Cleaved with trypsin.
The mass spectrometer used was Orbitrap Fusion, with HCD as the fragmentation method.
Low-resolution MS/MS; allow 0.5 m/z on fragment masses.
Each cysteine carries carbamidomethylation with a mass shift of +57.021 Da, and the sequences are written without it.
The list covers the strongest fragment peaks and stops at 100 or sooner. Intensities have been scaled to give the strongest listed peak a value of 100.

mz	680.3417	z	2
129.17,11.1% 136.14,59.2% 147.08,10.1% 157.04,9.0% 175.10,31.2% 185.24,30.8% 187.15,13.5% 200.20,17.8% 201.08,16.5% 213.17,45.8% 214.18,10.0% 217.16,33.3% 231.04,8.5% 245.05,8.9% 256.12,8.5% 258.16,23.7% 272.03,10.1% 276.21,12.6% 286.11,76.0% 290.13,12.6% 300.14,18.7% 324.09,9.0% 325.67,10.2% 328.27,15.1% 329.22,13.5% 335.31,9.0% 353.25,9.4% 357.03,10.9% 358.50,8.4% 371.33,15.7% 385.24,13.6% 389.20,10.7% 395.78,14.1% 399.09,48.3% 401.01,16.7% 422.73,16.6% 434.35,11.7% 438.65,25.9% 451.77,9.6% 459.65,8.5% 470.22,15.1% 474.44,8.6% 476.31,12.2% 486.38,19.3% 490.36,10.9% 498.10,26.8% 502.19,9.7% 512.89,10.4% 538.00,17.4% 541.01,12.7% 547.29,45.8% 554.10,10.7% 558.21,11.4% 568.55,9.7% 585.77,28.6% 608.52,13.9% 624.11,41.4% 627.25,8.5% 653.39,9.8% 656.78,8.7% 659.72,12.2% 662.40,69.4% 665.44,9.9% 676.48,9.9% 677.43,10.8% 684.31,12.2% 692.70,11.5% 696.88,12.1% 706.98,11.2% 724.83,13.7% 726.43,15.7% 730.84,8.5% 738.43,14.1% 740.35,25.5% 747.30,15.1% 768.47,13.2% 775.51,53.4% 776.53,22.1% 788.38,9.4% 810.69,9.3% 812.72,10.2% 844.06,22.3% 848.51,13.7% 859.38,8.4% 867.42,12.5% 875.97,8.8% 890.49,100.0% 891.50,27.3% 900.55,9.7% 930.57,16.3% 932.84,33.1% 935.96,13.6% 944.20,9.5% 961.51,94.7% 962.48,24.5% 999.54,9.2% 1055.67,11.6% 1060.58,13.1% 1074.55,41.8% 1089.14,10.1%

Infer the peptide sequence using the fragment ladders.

The precursor is at m/z 680.3417, its charge is 2+, and its neutral mass is 1358.669 Da.

Take water plus a proton (19.018) as the start and read the y series from the C-terminus:
y1 175.10: +156.08 = R
y2 290.13: +115.03 = D
y3 389.20: +99.07 = V
y4 490.36: +101.16 = T
y5 547.29: +56.93 = G
y6 662.40: +115.11 = D
y7 775.51: +113.11 = L/I
y8 890.49: +114.98 = D
y9 961.51: +71.02 = A
y10 1074.55: +113.04 = L/I
Whole peptide (MH+) minus the last y ion: 285.13 = a gap that fits E + R, or V + W (order open)

b ladder, starting at 1.007 for a proton, read from the N-terminus:
b(n) 187.15: +186.14 = a gap that fits W, or A + D, or E + G, or S + V (order open)
b(n) 286.11: +98.96 = V
b(n) 470.22: +184.11 = a gap that fits A + L/I, or P + S (order open)

So far the sequence reads [gap 186.14]VLADLDGTVDR, with masses in place of the unread parts. L stands for leucine or isoleucine, which have the same mass.

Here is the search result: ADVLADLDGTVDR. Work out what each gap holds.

186.14 Da is AD, whose residues add up to 186.064.
Its calculated mass is 1358.668 Da, and the precursor gives 1358.669.

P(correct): 99%
Peaks accounted for:
175.10 → y1
187.15 → b2
258.16 → a3
286.11 → b3
290.13 → y2
389.20 → y3
470.22 → b5
490.36 → y4
538.00 → y10 2+
547.29 → y5
662.40 → y6
775.51 → y7
776.53 → y7 M+1
890.49 → y8
891.50 → y8 M+1
961.51 → y9
962.48 → y9 M+1
1074.55 → y10